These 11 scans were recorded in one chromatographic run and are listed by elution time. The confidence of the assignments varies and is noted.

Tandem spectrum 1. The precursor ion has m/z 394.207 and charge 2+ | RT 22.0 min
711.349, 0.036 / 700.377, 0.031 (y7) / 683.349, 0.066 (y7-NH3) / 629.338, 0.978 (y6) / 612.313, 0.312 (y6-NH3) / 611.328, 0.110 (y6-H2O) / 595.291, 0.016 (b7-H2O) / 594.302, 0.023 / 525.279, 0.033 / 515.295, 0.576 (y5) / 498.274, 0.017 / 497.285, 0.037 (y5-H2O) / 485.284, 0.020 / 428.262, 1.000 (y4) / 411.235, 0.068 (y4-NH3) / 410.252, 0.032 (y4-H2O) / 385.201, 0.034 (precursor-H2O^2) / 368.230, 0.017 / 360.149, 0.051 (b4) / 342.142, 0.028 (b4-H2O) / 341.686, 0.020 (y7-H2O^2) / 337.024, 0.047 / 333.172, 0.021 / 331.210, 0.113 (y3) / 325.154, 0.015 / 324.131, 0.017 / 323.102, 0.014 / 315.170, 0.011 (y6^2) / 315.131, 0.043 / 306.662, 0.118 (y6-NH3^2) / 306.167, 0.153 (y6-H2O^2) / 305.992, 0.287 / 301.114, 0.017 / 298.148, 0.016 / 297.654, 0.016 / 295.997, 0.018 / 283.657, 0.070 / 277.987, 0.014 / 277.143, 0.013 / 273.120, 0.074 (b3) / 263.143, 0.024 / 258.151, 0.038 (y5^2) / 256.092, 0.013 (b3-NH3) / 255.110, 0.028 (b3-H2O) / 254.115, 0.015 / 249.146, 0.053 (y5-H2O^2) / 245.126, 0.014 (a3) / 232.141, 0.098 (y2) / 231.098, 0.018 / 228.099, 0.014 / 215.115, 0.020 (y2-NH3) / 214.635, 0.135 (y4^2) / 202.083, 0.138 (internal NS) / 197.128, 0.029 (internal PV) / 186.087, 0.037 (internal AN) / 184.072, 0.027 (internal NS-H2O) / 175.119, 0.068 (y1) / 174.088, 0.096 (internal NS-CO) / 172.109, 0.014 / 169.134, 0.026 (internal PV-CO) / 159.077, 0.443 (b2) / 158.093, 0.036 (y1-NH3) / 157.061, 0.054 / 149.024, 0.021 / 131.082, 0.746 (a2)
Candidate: SANSPVGR
Match probability: 0.99

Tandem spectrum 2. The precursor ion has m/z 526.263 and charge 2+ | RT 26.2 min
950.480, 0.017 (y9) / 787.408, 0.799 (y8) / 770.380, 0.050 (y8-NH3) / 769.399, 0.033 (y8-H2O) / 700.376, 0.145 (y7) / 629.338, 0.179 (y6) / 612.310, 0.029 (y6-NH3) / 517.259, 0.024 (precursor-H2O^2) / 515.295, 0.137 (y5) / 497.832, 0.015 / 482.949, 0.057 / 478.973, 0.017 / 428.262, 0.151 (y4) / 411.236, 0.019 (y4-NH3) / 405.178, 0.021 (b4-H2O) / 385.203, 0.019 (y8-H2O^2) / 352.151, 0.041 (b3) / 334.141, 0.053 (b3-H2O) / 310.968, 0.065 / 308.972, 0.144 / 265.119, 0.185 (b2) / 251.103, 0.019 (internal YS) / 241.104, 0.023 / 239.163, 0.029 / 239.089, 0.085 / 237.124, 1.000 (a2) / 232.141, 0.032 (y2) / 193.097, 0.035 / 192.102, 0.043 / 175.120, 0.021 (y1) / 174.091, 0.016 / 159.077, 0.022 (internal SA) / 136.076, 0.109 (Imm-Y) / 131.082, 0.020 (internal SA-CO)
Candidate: TYSANSPVGR
Match probability: 0.99

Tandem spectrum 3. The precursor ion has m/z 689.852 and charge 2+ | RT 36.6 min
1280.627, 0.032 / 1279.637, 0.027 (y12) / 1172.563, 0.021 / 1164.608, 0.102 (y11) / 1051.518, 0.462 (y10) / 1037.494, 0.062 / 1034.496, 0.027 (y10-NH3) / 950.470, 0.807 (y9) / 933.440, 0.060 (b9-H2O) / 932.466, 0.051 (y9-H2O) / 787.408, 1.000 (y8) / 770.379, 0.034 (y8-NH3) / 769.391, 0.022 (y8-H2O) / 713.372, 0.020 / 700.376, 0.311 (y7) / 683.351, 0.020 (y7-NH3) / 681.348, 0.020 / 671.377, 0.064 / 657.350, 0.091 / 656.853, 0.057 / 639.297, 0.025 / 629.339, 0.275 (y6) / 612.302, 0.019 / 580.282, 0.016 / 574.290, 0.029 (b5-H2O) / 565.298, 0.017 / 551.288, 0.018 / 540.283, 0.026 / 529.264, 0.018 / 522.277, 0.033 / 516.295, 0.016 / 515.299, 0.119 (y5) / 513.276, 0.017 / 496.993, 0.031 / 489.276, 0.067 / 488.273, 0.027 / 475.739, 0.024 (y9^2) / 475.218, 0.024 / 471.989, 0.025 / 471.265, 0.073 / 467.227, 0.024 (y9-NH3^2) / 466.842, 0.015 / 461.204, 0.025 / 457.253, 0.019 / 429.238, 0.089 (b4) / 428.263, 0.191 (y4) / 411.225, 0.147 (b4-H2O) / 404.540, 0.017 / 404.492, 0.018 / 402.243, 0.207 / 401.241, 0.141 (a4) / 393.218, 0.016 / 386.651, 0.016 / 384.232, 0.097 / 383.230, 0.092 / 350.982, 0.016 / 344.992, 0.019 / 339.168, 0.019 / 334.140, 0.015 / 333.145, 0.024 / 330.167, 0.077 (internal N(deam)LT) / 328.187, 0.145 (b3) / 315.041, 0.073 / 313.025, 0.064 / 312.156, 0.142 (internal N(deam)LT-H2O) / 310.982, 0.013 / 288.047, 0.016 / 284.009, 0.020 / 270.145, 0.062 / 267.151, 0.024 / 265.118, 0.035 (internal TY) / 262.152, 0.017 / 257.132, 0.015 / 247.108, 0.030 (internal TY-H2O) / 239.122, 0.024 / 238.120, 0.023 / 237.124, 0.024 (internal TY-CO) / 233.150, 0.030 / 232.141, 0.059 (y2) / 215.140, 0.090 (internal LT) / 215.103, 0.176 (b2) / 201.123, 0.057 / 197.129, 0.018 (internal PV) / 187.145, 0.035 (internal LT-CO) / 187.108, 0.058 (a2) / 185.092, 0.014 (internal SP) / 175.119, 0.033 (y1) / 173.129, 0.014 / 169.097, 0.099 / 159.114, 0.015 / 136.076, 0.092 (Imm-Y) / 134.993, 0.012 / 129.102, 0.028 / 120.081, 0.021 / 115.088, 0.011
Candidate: VN(deam)LTYSANSPVGR
Match probability: 0.99

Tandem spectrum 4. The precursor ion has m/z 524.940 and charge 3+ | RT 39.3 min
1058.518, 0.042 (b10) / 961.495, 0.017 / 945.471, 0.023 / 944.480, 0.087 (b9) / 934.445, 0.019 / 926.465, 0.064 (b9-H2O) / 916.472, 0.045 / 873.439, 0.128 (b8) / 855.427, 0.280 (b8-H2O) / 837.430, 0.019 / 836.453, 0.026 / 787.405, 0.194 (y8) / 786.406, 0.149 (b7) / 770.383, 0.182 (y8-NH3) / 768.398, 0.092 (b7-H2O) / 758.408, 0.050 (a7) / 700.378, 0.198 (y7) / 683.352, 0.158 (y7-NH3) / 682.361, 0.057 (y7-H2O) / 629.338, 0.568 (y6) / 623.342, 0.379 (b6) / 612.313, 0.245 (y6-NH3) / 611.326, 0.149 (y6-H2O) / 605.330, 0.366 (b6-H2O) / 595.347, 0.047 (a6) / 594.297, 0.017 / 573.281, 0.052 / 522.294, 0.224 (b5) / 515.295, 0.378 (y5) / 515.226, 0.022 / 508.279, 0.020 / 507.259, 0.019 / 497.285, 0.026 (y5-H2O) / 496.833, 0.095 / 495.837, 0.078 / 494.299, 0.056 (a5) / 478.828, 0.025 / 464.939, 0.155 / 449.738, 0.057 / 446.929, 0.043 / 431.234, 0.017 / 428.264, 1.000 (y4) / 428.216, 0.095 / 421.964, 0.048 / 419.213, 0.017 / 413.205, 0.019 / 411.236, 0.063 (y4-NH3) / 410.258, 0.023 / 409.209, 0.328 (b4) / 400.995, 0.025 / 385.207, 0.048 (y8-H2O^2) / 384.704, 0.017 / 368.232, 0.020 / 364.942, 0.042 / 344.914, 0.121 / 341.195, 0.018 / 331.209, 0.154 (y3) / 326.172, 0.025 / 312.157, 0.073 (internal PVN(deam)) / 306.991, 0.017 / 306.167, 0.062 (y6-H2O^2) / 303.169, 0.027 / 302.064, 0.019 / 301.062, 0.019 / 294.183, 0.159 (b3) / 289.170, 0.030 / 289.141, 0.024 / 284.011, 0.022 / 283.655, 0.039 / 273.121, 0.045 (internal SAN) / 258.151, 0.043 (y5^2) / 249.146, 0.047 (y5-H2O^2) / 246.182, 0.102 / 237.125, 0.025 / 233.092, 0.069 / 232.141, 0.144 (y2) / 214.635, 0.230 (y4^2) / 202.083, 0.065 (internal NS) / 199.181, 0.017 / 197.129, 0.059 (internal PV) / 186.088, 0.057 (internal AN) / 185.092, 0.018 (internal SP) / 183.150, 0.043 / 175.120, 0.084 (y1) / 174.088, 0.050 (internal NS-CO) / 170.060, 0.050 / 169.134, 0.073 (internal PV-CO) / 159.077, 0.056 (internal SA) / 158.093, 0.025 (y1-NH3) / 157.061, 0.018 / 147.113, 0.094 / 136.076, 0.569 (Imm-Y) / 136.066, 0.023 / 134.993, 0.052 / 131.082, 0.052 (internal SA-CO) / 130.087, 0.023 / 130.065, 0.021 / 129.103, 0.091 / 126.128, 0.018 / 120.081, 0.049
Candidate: PPVN(deam)LTYSANSPVGR
Match probability: 0.99

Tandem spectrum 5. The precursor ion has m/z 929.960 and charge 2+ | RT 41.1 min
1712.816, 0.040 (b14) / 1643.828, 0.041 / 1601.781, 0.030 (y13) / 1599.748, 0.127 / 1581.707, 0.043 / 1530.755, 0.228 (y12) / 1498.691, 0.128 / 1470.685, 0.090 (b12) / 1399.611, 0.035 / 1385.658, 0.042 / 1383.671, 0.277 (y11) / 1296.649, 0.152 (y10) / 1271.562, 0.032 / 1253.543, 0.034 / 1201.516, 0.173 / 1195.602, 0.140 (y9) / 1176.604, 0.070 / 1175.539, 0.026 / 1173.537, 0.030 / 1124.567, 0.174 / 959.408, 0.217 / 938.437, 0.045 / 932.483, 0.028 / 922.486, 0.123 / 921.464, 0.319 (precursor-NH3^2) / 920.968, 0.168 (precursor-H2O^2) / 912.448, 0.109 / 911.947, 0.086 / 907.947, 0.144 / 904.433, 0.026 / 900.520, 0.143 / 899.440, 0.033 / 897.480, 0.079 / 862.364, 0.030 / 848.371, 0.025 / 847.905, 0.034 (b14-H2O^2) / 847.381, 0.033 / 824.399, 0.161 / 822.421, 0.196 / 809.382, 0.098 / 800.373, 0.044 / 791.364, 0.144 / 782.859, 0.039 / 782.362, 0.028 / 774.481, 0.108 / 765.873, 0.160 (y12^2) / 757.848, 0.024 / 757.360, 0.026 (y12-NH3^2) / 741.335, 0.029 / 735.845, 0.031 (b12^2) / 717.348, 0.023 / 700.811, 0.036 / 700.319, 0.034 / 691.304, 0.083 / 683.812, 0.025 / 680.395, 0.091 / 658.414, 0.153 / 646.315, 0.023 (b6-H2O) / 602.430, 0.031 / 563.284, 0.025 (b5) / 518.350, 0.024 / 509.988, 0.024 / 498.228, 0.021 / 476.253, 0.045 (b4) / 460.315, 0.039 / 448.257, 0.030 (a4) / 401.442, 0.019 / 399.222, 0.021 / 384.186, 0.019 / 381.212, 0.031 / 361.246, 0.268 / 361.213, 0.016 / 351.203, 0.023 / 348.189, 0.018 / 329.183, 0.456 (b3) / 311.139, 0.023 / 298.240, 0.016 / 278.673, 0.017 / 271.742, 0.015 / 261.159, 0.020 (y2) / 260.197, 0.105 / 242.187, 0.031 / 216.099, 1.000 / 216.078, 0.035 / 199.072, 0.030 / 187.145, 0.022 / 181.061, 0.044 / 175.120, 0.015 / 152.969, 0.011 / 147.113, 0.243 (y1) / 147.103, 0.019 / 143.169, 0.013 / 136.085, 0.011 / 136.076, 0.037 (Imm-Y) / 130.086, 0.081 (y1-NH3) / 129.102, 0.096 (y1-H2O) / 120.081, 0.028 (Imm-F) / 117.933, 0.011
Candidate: KEAFSTEEQ(deam)YKQKNK
Match probability: 0.60
Runners-up: KEAFSTEEQYKQ(deam)KNK [0.35]

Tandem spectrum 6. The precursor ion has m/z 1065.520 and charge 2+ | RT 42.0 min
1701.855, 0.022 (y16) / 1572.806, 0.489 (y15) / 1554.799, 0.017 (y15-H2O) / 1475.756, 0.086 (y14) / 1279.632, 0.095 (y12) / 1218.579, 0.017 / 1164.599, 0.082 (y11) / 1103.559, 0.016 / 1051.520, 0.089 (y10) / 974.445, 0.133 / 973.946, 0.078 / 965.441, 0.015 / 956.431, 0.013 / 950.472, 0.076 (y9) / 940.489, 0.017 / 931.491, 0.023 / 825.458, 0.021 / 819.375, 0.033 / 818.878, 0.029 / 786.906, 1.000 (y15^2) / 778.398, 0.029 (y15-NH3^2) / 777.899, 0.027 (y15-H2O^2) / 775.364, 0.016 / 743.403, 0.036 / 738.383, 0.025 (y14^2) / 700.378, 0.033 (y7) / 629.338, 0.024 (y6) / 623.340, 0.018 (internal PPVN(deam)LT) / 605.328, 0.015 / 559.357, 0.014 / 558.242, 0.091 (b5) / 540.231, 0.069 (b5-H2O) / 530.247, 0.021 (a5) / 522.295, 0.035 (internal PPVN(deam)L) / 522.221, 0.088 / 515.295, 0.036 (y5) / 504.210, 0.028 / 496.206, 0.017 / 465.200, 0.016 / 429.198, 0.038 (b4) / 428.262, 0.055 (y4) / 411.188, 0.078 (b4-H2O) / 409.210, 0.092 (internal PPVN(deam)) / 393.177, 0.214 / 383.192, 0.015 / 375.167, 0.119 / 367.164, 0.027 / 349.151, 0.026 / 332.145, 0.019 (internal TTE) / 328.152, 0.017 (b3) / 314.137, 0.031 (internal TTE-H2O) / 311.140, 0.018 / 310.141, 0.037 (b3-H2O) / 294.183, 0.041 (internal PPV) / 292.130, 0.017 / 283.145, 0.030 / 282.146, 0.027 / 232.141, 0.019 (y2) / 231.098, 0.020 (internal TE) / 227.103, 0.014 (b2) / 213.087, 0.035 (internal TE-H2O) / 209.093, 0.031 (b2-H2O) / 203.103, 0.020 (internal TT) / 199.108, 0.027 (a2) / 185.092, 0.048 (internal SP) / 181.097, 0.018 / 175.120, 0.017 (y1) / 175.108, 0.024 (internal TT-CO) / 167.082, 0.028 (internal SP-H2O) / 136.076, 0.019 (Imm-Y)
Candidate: EPTTEPPVN(deam)LTYSANSPVGR
Match probability: 0.99

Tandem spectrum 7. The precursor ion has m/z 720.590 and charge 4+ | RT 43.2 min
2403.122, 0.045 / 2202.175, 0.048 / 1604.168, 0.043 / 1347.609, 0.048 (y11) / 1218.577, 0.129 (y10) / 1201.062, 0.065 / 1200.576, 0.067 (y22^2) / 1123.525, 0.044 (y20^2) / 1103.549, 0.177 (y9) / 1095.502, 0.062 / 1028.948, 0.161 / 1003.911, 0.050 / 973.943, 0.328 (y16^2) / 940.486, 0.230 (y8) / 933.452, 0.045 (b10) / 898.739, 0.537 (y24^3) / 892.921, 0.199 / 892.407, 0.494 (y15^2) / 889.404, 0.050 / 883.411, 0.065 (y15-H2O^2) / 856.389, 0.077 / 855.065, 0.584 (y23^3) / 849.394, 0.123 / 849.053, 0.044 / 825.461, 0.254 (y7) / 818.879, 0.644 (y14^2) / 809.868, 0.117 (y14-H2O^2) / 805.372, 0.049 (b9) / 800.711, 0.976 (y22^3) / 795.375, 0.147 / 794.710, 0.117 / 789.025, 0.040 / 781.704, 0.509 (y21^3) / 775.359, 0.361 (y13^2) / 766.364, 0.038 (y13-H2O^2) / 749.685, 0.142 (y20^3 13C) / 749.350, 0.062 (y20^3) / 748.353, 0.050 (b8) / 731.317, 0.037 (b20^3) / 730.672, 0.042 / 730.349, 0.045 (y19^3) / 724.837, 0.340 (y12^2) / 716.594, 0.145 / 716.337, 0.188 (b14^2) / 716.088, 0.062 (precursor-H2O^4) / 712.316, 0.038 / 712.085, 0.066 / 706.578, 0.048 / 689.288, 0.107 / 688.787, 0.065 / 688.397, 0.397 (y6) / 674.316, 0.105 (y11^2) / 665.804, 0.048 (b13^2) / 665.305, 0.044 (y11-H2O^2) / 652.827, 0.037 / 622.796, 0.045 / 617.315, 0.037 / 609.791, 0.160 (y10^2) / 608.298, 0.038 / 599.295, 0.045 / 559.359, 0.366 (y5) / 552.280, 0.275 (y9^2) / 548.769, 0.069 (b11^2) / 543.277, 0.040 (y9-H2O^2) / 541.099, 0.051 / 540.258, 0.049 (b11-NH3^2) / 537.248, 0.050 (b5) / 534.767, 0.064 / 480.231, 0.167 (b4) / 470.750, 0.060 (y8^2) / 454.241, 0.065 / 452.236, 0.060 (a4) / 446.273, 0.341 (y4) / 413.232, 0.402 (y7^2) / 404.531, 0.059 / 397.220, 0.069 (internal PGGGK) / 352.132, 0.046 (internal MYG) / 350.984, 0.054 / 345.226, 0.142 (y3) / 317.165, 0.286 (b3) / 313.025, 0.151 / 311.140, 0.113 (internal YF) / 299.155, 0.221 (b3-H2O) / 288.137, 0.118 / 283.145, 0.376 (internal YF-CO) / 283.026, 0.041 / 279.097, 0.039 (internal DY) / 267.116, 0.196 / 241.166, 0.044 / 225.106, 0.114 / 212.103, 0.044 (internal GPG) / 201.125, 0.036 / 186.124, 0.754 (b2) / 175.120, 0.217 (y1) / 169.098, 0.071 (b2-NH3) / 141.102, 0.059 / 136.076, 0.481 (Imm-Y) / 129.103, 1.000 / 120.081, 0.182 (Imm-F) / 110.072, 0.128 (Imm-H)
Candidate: GKMYGPGGGKYFSTTEDYDHEITGLR
Match probability: 0.99

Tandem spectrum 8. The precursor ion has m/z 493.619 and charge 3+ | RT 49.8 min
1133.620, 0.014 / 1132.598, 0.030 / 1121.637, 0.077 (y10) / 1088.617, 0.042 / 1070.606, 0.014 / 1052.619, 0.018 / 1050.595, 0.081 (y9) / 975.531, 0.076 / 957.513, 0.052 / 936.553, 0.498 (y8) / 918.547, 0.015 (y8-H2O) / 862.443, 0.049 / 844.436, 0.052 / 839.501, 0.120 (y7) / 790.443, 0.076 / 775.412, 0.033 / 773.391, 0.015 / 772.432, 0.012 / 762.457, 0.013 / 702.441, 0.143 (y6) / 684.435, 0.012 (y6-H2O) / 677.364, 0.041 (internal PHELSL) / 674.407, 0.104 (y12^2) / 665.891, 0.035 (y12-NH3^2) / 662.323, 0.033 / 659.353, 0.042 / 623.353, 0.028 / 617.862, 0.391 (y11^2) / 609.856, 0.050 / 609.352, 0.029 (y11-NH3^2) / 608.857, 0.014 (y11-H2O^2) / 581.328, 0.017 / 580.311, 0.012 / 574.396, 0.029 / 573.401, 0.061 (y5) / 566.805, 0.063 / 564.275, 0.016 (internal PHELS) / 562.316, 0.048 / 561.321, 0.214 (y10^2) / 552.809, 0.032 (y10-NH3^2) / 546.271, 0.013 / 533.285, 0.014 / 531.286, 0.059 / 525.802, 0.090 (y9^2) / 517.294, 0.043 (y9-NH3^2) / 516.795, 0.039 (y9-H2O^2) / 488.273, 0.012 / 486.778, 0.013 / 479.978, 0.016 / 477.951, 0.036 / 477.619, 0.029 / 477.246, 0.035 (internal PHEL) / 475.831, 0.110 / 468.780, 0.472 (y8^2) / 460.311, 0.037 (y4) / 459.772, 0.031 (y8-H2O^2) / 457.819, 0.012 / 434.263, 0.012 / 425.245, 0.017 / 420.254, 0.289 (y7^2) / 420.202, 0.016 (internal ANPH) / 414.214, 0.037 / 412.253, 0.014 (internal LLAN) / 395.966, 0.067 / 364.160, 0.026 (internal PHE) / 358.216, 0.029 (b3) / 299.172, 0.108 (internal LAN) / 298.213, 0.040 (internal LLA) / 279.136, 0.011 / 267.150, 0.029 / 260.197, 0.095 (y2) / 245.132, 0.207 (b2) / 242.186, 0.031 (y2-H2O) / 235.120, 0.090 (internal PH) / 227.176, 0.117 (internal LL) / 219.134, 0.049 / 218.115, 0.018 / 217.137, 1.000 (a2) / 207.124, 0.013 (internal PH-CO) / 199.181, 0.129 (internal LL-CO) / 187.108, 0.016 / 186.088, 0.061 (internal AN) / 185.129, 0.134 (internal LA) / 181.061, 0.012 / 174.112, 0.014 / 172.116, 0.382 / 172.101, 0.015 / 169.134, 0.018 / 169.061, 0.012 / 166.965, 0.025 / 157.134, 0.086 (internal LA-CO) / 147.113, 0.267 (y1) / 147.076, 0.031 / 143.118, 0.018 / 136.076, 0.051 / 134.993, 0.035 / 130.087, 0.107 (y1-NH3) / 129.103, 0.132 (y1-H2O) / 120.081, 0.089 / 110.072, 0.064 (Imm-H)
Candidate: MLLANPHELSLLK
Match probability: 0.99

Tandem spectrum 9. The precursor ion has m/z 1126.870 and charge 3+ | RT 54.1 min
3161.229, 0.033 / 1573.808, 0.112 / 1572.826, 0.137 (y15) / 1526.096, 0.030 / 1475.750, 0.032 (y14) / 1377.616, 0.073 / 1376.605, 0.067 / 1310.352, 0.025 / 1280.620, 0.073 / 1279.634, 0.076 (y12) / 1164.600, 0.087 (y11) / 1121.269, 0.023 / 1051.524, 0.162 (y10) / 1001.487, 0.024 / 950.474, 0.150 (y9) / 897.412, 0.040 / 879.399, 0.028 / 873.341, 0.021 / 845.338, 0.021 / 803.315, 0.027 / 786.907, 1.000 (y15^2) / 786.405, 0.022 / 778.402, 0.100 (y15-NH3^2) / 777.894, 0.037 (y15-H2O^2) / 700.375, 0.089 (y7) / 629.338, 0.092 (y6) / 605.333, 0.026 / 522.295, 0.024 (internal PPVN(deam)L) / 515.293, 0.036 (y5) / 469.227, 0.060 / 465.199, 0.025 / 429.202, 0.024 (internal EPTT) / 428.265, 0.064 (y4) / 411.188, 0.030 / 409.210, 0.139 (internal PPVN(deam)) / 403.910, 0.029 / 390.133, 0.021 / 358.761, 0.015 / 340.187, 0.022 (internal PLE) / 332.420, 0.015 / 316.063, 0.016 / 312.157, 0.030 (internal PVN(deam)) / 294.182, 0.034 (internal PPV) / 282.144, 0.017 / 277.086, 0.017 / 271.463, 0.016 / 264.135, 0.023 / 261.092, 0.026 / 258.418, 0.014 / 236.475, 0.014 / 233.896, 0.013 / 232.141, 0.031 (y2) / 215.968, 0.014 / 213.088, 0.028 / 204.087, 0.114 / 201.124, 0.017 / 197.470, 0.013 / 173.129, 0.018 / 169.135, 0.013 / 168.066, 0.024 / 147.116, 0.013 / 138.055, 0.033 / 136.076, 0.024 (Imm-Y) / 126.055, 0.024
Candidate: IGFEWNYPLEEPTTEPPVN(deam)LTYSANSPVGR
Match probability: 0.90

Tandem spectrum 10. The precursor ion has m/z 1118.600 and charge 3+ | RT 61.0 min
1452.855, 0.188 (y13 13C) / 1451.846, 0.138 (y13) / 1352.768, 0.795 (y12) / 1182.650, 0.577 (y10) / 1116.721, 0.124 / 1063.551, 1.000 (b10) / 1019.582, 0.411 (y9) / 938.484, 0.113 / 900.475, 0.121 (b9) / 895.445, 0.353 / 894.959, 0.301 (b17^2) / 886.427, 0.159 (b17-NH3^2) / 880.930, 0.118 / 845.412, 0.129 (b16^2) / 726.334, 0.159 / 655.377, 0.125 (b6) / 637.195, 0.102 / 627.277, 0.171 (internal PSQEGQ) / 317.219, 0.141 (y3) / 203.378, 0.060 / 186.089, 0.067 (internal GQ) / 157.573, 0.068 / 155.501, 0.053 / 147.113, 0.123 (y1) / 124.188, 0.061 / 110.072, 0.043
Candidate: KLDGQISSAYPSQEGQVLVGIYGQYQLLGIK with an M+1 precursor
Match probability: 0.90

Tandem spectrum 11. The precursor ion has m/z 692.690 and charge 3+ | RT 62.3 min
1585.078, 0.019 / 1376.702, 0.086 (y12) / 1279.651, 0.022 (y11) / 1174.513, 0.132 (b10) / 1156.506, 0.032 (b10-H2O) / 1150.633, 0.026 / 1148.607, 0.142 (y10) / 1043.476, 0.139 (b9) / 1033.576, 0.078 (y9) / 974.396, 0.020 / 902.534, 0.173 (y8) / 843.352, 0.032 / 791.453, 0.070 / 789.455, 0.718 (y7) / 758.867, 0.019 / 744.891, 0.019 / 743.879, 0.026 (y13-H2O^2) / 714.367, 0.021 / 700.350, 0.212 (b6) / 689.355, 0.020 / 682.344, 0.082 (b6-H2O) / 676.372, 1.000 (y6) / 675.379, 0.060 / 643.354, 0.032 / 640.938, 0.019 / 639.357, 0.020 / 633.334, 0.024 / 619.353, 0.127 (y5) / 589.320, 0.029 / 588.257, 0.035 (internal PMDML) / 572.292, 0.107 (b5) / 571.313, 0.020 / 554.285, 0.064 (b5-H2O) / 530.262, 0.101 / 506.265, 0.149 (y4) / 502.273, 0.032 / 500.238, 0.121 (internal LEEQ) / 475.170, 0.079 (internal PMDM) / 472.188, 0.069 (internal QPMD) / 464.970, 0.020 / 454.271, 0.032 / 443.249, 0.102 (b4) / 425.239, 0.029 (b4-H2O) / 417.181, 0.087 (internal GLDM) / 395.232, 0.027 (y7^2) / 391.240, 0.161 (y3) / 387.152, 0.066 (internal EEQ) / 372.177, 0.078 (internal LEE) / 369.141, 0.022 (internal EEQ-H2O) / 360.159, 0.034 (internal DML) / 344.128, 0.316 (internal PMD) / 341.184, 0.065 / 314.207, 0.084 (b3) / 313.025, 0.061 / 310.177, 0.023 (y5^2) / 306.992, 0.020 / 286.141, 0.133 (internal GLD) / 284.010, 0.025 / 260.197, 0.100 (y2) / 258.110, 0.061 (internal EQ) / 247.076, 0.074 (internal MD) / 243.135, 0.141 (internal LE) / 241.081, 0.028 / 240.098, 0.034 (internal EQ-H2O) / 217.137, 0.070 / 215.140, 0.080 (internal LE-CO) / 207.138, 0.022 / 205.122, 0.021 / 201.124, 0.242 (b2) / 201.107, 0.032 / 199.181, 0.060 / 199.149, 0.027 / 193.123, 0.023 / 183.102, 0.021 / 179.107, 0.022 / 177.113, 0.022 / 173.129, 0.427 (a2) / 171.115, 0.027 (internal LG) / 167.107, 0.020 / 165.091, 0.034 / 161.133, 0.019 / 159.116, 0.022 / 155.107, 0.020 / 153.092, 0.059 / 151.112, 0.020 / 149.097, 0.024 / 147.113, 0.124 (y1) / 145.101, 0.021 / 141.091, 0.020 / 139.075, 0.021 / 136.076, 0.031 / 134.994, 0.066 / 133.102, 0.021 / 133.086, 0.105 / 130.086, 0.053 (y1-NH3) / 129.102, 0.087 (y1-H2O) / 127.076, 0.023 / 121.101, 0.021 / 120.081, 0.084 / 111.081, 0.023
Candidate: SILEEQPMDMLLGLDMLK
Match probability: 0.99

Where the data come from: Organism of origin: Homo sapiens. Fragmentation was carried out by HCD.